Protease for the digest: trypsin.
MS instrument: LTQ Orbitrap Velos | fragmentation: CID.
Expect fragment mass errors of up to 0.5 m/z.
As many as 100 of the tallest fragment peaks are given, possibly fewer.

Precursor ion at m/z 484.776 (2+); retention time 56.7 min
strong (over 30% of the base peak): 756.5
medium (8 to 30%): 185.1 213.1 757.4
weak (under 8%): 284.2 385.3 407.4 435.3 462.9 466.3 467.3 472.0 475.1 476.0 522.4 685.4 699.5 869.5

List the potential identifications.
VIAYDIFK (confidence 99%)

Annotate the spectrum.
a2 = 185.1 | b2 = 213.1 | y3 = 407.4 | y4 = 522.4 | y5 = 685.4 | y6 = 756.5 | y6 iso1 = 757.4 | y7 = 869.5

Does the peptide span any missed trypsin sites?
No missed sites.